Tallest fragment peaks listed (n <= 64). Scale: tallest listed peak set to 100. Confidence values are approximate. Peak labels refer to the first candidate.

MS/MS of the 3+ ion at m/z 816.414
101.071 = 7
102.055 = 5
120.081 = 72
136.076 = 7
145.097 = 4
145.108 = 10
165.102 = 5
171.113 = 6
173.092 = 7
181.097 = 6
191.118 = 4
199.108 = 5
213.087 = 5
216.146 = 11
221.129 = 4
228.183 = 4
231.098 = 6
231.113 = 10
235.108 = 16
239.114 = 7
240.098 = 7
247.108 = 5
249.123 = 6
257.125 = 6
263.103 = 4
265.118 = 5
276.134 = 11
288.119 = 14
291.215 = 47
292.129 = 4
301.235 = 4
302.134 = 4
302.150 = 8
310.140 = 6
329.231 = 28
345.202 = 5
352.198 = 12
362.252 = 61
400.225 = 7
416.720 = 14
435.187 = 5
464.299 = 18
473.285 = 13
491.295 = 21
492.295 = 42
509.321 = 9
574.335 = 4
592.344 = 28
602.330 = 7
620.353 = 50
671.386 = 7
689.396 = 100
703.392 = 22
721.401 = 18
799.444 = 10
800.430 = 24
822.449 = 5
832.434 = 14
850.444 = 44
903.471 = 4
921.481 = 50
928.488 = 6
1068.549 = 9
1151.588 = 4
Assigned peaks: y1 +K[iTRAQ4plex] at 291.215, y2 +A at 362.252, y3 +E at 491.295, y4 +T at 592.344, y5 +P at 689.396, y5^2+ at 345.202, b1 +[iTRAQ4plex]-A at 216.146, b2 +L at 329.231, b3 +Y at 492.295, b4 +Q at 620.353, b5 +T at 721.401, b6 +E at 850.444, b7 +A at 921.481, b8 +F at 1068.549, y3-H2O at 473.285, y4-H2O at 574.335, y5-H2O at 671.386, y6-H2O at 799.444, y6-NH3 at 800.430, y6-H2O^2+ at 400.225, y7-NH3 at 928.488, b5-H2O at 703.392, b6-H2O at 832.434, b7-H2O at 903.471, b9-H2O at 1151.588, a2 at 301.235, a3 at 464.299, a6 at 822.449, internal TA-CO at 145.097, internal PT-CO at 171.113, internal TA at 173.092, internal PT-H2O at 181.097, internal PT at 199.108, internal TE-H2O at 213.087, internal FT-CO at 221.129, internal TE at 231.098, internal FT-H2O at 231.113, internal DF-CO at 235.108, internal FT at 249.123, internal QQ at 257.125, internal DF at 263.103, internal FQ at 276.134, internal TAD at 288.119, internal YQ at 292.129, internal TEA at 302.134, internal FTAD at 435.187, imm. Q at 101.071, imm. E at 102.055, imm. F at 120.081, imm. Y at 136.076, tag ion at 145.108
Plausible peptides:
- [iTRAQ4plex]-ALYQTEAFTADFQQPTEAK[iTRAQ4plex], 0.99
Mods: an iTRAQ 4-plex tag on the N-terminus and an iTRAQ 4-plex tag on K19 | Cleavages seen: 13 of 18 | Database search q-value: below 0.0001 | Protein match: Serine protease inhibitor A3K (Serpina3k, P07759) | Protein's organism: Mus musculus | Order taken from the database: T9-Q14

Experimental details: The analysed material came from Mus musculus. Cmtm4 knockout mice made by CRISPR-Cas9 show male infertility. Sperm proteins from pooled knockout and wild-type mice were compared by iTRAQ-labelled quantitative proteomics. Sample conditions: material: sperm; itraq mix: Cmtm4 knockout and wild type. Digestion was done with trypsin. Instrument of acquisition: Q Exactive.